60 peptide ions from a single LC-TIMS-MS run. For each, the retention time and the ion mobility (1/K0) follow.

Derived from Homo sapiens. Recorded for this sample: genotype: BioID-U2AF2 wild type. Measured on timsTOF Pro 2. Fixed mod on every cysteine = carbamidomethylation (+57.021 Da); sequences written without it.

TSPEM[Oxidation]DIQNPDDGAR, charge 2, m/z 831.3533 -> 1/K0 1.051, RT 38.6 min
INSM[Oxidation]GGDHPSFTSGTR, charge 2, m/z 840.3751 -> 1/K0 1.058, RT 31.2 min
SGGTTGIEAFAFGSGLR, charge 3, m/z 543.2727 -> 1/K0 0.871, RT 79.4 min
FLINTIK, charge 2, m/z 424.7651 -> 1/K0 0.804, RT 59.7 min
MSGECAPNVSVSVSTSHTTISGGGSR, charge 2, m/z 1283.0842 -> 1/K0 1.308, RT 53.3 min
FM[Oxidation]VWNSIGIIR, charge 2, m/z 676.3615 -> 1/K0 0.967, RT 83.1 min
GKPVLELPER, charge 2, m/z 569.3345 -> 1/K0 0.924, RT 47.2 min
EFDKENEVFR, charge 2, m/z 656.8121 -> 1/K0 0.963, RT 43.5 min
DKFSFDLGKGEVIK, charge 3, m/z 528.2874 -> 1/K0 0.889, RT 61.6 min
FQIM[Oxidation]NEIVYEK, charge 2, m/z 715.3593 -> 1/K0 1.040, RT 62.3 min
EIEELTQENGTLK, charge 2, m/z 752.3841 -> 1/K0 1.034, RT 53.9 min
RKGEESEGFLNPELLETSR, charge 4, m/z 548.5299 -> 1/K0 0.904, RT 63.4 min
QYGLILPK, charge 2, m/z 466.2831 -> 1/K0 0.878, RT 60.7 min
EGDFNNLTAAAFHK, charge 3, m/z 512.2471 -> 1/K0 0.848, RT 59.5 min
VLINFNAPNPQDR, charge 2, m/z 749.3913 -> 1/K0 1.051, RT 64.8 min
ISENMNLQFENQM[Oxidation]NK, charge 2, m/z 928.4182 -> 1/K0 1.116, RT 57.0 min
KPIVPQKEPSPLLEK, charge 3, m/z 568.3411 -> 1/K0 0.901, RT 43.9 min
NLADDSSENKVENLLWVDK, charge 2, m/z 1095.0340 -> 1/K0 1.234, RT 75.2 min
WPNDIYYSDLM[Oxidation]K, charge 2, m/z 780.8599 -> 1/K0 1.060, RT 69.4 min
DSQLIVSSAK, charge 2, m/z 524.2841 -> 1/K0 0.881, RT 43.1 min
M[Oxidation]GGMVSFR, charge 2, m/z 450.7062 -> 1/K0 0.804, RT 43.0 min
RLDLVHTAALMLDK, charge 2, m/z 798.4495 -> 1/K0 1.092, RT 75.5 min
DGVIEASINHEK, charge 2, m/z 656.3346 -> 1/K0 1.005, RT 40.5 min
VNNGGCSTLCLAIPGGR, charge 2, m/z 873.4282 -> 1/K0 1.114, RT 71.8 min
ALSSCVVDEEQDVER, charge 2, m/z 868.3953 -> 1/K0 1.084, RT 54.6 min
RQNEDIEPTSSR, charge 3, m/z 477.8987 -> 1/K0 0.816, RT 28.9 min
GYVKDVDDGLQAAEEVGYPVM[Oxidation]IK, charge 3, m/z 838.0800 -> 1/K0 0.975, RT 78.6 min
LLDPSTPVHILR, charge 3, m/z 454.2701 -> 1/K0 0.850, RT 64.6 min
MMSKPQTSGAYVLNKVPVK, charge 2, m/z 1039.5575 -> 1/K0 1.231, RT 53.3 min
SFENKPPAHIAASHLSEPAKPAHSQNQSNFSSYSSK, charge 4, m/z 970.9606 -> 1/K0 1.127, RT 41.7 min
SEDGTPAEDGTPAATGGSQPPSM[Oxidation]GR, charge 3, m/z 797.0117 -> 1/K0 1.073, RT 37.4 min
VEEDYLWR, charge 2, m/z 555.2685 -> 1/K0 0.905, RT 59.3 min
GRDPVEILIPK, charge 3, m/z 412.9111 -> 1/K0 0.754, RT 62.2 min
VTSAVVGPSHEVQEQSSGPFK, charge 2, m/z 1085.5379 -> 1/K0 1.271, RT 50.3 min
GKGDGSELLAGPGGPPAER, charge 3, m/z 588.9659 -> 1/K0 0.858, RT 46.4 min
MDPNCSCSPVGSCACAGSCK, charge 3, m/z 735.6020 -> 1/K0 0.929, RT 39.5 min
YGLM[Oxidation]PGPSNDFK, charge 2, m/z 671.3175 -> 1/K0 0.987, RT 52.4 min
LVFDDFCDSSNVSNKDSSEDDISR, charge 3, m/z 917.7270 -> 1/K0 1.018, RT 65.9 min
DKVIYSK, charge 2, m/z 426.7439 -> 1/K0 0.794, RT 49.4 min
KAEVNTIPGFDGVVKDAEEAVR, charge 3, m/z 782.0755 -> 1/K0 1.060, RT 77.5 min
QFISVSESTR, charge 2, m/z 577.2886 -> 1/K0 0.922, RT 47.5 min
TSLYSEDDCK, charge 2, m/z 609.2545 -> 1/K0 0.940, RT 35.7 min
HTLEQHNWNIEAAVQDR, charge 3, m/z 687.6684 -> 1/K0 0.910, RT 54.7 min
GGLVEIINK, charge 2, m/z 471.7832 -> 1/K0 0.825, RT 57.5 min
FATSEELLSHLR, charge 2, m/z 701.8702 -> 1/K0 1.073, RT 64.7 min
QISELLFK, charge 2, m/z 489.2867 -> 1/K0 0.845, RT 66.2 min
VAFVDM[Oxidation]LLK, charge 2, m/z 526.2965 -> 1/K0 0.877, RT 76.5 min
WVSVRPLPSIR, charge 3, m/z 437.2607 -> 1/K0 0.781, RT 61.1 min
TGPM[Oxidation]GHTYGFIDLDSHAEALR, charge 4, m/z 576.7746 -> 1/K0 0.924, RT 63.7 min
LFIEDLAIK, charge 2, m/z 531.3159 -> 1/K0 0.901, RT 80.2 min
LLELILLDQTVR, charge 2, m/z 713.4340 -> 1/K0 1.010, RT 94.4 min
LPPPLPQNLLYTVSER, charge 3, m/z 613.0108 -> 1/K0 0.895, RT 88.6 min
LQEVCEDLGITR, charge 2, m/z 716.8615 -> 1/K0 1.011, RT 46.9 min
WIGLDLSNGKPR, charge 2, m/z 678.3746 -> 1/K0 1.056, RT 60.7 min
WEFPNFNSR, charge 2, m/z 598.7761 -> 1/K0 0.925, RT 73.3 min
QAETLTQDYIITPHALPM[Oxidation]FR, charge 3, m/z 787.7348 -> 1/K0 1.001, RT 80.1 min
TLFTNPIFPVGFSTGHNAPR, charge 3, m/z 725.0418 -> 1/K0 1.039, RT 84.7 min
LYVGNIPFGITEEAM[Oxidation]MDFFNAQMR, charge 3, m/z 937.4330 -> 1/K0 1.129, RT 103.5 min
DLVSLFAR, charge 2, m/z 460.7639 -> 1/K0 0.828, RT 80.3 min
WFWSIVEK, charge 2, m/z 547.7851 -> 1/K0 0.878, RT 83.8 min